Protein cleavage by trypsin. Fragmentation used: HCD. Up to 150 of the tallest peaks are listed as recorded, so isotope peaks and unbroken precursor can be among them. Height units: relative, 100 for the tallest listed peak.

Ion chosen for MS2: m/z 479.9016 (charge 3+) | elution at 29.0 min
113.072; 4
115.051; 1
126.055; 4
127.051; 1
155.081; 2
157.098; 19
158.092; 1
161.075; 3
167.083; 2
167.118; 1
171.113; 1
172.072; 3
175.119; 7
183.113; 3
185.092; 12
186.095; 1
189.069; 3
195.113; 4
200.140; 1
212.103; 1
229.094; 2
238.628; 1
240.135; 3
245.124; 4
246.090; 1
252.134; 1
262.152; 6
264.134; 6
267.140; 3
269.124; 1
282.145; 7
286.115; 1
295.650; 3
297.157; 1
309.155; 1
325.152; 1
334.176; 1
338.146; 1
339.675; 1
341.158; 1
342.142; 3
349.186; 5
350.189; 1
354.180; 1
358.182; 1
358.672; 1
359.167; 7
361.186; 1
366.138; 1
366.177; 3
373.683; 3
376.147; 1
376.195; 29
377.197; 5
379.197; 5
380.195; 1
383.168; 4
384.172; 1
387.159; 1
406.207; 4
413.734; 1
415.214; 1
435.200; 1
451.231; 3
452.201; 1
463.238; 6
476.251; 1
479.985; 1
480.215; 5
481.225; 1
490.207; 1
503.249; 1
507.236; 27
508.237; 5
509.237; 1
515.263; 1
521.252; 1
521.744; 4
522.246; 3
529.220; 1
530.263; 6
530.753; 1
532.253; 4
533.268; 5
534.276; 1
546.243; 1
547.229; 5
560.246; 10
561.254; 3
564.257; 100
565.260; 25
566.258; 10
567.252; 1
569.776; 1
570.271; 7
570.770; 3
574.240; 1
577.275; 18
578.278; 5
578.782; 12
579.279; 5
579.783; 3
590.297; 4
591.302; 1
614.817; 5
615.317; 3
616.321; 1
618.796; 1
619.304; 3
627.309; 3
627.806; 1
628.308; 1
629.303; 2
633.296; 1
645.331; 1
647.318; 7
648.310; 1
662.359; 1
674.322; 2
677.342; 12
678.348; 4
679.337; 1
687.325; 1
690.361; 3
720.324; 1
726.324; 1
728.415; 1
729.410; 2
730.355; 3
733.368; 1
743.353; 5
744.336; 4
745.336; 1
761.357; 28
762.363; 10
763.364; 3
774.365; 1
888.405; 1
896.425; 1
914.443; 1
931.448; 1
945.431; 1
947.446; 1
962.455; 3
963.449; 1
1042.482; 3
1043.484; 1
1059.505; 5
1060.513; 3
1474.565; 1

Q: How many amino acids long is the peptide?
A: It has 15 residues.

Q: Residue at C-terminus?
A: Arginine (R)

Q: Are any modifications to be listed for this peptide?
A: No, nothing to report.

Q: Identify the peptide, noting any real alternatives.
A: SPPPPGGGNLGMNSR
Conf.: 98%
Lower-ranked matches: none

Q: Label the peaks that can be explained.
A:
564.26: y5
376.20: y3
761.36: b9
507.24: y4
565.26: y5 13C
157.10: a2
185.09: b2
578.78: y12^2
677.34: y6
566.26: y5 13C2
762.36: b9 13C
359.17: y3-NH3
282.15: b3
647.32: b8
175.12: y1
570.27: y12-NH3^2
262.15: y2
264.13: b3-H2O
1059.51: y11
533.27: b6
579.28: y12^2 13C
547.23: y5-NH3
349.19: internal PPPG
508.24: y4 13C
379.20: b4
743.35: b9-H2O
377.20: y3 13C
195.11: internal PP
383.17: internal PGGGN
590.30: b7
744.34: b9-NH3
406.21: internal PPPGG
678.35: y6 13C
245.12: y2-NH3
521.74: y11-NH3^2
522.25: y11-NH3^2 13C
570.77: y12-NH3^2 13C
172.07: internal GN
627.31: y13^2
161.08: internal GM-CO
189.07: internal GM
1060.51: y11 13C
763.36: b9 13C2
1042.48: y11-NH3
962.46: y10
366.18: internal PPGGG
579.78: y12^2 13C2
155.08: internal PG
229.09: internal GGN
167.08: b2-H2O
629.30: b8-H2O
509.24: y4 13C2
252.13: internal PPG
888.41: y9-NH3
534.28: b6 13C
384.17: internal PGGGN 13C
945.43: y10-NH3
914.44: b11-NH3
158.09: y1-NH3
309.16: internal PPGG
515.26: b6-H2O
628.31: y13^2 13C2
212.10: internal PGG
490.21: y4-NH3
618.80: y13-NH3^2
350.19: internal PPPG 13C
733.37: a9
476.25: b5
167.12: internal PP-CO
521.25: y11-H2O^2
115.05: internal GG
361.19: b4-H2O
269.12: internal PGGG
546.24: y5-H2O
246.09: internal MN
1043.48: y11-NH3 13C
569.78: y12-H2O^2
591.30: b7 13C
774.37: y7-NH3
286.12: internal GGGN
627.81: y13^2 13C
171.11: internal LG
186.10: b2 13C
745.34: b9-NH3 13C
358.18: y3-H2O

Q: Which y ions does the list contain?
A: y1, y2, y3, y4, y5, y6, y10, y11, y12 and y13.

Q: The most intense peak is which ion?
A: m/z 564.257 is assigned as y5, that is, the last 5 residues (GMNSR), charge 1+.

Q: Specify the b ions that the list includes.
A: b2, b3, b4, b5, b6, b7, b8 and b9.

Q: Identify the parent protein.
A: Myocyte-specific enhancer factor 2A (MEF2A, Q02078), residues 255 to 269.